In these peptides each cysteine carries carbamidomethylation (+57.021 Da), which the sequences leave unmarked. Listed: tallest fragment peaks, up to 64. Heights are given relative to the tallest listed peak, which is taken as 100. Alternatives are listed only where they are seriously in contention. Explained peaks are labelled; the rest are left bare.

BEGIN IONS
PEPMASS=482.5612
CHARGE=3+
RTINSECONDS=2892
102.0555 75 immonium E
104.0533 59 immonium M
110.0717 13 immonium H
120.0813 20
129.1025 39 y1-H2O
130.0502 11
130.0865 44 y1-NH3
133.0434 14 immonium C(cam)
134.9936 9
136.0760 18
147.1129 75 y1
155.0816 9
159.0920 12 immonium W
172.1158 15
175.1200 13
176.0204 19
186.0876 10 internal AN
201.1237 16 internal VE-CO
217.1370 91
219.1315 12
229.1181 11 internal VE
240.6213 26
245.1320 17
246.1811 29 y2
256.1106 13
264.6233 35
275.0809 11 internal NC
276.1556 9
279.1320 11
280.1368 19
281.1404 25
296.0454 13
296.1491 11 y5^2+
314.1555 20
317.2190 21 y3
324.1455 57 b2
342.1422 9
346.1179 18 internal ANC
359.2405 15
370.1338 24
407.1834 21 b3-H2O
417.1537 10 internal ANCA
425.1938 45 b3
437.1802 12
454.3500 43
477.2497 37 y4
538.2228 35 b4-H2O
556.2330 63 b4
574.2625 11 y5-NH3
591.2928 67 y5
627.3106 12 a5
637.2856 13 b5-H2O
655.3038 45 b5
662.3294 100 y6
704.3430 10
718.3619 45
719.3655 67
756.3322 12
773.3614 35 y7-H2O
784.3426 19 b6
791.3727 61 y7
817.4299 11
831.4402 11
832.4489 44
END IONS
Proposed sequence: WHTMVEANCAVK
Confidence in the match: 98%
Mods: only the fixed ones
Matched intensity: 61%
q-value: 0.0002
Observed mass: 1444.662 Da

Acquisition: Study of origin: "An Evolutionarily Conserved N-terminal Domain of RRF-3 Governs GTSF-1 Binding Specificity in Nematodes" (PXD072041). The study's record names Caenorhabditis briggsae and Pristionchus pacificus. Sample conditions: material: whole animals (gravid adults); genotype: wild type; treatment: IgG control (rabbit IgG); time: adult; extract: immunoprecipitation. Protease: trypsin. Data were collected with HCD fragmentation on Q Exactive Plus.